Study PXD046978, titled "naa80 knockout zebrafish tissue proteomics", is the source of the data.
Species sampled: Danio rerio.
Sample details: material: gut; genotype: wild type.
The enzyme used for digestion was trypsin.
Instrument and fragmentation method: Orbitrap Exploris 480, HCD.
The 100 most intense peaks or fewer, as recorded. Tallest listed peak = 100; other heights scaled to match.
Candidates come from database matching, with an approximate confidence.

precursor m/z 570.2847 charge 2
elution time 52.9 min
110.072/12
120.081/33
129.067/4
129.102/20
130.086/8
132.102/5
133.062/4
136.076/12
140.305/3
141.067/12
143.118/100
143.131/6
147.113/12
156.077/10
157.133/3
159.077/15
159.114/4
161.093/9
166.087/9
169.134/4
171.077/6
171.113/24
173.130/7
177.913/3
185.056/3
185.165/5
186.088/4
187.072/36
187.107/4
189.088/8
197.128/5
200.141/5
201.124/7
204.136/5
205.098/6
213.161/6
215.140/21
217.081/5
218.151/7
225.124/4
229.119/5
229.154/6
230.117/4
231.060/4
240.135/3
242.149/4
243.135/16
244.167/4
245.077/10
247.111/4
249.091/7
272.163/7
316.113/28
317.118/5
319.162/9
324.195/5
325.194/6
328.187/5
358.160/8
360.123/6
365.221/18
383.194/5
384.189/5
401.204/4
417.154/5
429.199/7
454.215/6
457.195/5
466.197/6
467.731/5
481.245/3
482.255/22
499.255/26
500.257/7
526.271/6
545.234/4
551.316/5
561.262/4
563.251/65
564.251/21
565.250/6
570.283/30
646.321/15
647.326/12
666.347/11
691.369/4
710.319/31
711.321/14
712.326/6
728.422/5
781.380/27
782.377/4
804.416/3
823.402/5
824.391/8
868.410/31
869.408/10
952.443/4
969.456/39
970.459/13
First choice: GITSDDSVFAK
Certainty: 99%
Could also be: nothing close
Calculated mass: 1138.5506 Da
Share of listed intensity explained: 38%
Neutral mass: 1138.555 Da
Specificity: one end was not made by the enzyme
Order taken from the database: G1-I2, S7-V8
Annotation: {"120.081": "immonium F", "129.102": "y1-H2O", "130.086": "y1-NH3", "143.118": "a2", "147.113": "y1", "171.113": "b2", "200.141": "y2-H2O", "201.124": "y2-NH3", "218.151": "y2", "244.167": "a3", "272.163": "b3", "365.221": "y3", "551.316": "y5", "570.283": "prec++", "666.347": "y6", "781.380": "y7", "782.377": "y7 13C", "868.410": "y8", "869.408": "y8 13C", "952.443": "y9-NH3", "969.456": "y9", "970.459": "y9 13C"}